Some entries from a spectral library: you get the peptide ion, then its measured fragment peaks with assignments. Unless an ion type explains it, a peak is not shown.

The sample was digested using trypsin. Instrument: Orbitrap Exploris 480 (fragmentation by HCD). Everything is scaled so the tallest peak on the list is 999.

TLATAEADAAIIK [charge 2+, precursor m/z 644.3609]
129.102=255 y1-H2O,
147.113=186 y1,
187.144=999 a2,
215.139=787 b2,
286.175=190 b3,
830.462=265 y8,
901.499=324 y9,
1002.547=307 y10,
1073.582=535 y11
How sure: 0.99

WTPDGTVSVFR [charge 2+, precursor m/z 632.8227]
120.081=80 imm(F),
159.092=129 imm(W),
175.119=72 y1,
185.091=53 int(PD-CO),
213.087=98 int(PD),
260.139=183 a2,
288.134=193 b2,
371.155=40 int(TPDG),
480.249=46 y9-H2O++,
489.255=396 y9++,
508.287=135 y4,
607.356=119 y5,
708.409=42 y6,
765.424=307 y7,
880.450=242 y8,
977.504=999 y9,
1078.563=47 y10
How sure: 0.99

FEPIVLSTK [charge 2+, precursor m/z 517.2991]
102.055=118 imm(E),
120.081=861 imm(F),
129.102=285 y1-H2O,
147.113=166 y1,
249.123=760 a2,
277.118=319 b2,
310.212=106 int(PIV),
379.244=475 y7++,
448.276=106 y4,
547.345=337 y5,
757.484=999 y7
How sure: 0.99